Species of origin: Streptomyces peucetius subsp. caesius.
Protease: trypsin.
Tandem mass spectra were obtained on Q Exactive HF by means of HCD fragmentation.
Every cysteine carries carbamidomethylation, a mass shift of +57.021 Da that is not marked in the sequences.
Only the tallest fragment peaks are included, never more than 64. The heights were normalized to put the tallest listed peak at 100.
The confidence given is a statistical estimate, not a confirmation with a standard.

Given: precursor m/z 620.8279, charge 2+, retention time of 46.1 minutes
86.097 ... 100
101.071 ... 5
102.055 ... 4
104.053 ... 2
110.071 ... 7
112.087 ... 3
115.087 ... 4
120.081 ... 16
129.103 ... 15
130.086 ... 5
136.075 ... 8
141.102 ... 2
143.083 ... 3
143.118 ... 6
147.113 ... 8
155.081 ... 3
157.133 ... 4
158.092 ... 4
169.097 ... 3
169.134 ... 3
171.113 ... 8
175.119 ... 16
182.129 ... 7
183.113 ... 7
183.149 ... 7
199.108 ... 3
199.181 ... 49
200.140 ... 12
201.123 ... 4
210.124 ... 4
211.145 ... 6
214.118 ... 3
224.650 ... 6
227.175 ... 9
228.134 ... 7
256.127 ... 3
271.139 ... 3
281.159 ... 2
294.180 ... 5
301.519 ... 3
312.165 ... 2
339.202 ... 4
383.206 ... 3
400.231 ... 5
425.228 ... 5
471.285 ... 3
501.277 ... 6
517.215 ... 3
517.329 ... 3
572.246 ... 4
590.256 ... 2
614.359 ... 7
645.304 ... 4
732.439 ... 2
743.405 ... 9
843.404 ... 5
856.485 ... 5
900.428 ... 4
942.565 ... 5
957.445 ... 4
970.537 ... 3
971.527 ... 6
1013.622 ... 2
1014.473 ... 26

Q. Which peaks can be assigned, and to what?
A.
147.113 → y1
294.180 → y2
425.228 → y3
645.304 → y5
843.404 → y7
900.428 → y8
957.445 → y9
1014.473 → y10
227.175 → b2
129.103 → y1-H2O
130.086 → y1-NH3
199.181 → a2
143.118 → int(IG-CO)
155.081 → int(GP)
171.113 → int(IG)
199.108 → int(PT)
228.134 → int(IGG)
256.127 → int(GPT)
86.097 → immonium L/I
104.053 → immonium M
120.081 → immonium F
136.075 → immonium Y

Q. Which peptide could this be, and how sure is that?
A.
  IIGGGPTGYMFK | 0.99